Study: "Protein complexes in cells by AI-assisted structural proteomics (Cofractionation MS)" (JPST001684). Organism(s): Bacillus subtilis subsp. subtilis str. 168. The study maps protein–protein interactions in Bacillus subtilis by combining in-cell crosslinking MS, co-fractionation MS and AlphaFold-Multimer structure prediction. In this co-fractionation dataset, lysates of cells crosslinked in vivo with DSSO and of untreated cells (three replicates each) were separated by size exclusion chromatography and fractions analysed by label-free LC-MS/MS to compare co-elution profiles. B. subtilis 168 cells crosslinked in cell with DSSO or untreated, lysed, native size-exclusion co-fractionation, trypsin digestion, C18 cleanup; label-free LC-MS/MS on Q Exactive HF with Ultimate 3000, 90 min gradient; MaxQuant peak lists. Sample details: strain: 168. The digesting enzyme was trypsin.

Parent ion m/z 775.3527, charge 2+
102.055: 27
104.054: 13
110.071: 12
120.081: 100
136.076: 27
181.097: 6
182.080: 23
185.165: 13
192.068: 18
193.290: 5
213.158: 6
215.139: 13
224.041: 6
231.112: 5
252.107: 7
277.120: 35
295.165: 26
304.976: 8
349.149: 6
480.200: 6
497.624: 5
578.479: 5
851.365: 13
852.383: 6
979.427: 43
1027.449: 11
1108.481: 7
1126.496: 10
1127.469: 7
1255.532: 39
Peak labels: y1 at 182.080 | y2 at 295.165 | b4 at 480.200 | b7 at 851.365 | b8 at 979.427 | b9 at 1126.496 | b10 at 1255.532 | b9-H2O at 1108.481 | int. HN at 252.107 | int. FE at 277.120 | Imm-E at 102.055 | Imm-M at 104.054 | Imm-H at 110.071 | Imm-F at 120.081 | Imm-Y at 136.076
Match: MPHNLEEQFEIY
Assignment confidence: 99%
Next best: none
Modified residues: none | Calculated monoisotopic mass: 1548.6919 Da | Mass error: -0.7 ppm | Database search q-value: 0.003 | Source protein: Pyruvate dehydrogenase E1 component subunit alpha (pdhA, P21881) | Residues: 354-365 | Protein's organism: Bacillus subtilis | Observed mass: 1548.691 Da | Peptide ends: one end was not made by the enzyme | Order not fixed by the main ion series: M1-N4, L5-E7